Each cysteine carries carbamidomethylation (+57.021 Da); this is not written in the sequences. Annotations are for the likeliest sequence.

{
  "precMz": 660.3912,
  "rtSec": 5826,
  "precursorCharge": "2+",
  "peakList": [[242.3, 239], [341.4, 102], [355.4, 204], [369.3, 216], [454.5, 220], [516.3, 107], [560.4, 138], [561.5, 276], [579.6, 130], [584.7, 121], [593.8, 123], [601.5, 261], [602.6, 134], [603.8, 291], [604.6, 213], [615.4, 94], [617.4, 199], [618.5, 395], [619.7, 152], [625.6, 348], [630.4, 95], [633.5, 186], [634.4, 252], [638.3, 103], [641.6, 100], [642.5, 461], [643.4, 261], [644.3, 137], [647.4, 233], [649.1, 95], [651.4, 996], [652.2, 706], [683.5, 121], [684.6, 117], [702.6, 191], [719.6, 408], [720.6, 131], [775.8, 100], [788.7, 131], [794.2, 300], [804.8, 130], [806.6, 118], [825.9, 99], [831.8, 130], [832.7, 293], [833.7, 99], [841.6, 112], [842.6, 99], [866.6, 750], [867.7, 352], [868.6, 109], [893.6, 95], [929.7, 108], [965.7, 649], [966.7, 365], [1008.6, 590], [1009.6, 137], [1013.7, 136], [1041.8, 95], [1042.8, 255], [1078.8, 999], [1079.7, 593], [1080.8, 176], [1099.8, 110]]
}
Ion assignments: 618.5: y5 | 719.6: y6 | 866.6: y7 | 965.7: y8 | 1078.8: y9 | 242.3: b2 | 355.4: b3 | 454.5: b4 | 601.5: b5 | 702.6: b6 | 1013.7: b9 | 651.4: p-H2O++ | 602.6: b5 isotope | 619.7: y5 isotope | 720.6: y6 isotope | 867.7: y7 isotope | 966.7: y8 isotope | 1079.7: y9 isotope
ID: IKIVFTPTICK
Probability correct: 99%
Also possible: nothing close
Chemical formula: C62H106N14O15S | Calculated mass: 1318.7683 Da | Precursor error: -0.3 ppm | Matched intensity: 46% | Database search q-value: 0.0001 | From protein: Latent-transforming growth factor beta-binding protein 2 (LTBP2, Q14767) | Residues: 351-361 | Organism: Homo sapiens | Neutral mass: 1318.768 Da | Order not fixed by the main ion series: I1-K2, P7-I9, C10-K11

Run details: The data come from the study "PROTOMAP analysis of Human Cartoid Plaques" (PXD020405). Taxon: Homo sapiens. Recorded for this sample: material: carotid atherosclerotic plaque tissue; clinical group: carotid atherosclerosis; method: SDS-PAGE in-gel tryptic digest, label-free LC-MS/MS; fraction: gel band 1. Enzyme used for proteolysis: trypsin. Fragmentation by CID. Fragments were measured at unit resolution, so match them within 0.5 m/z.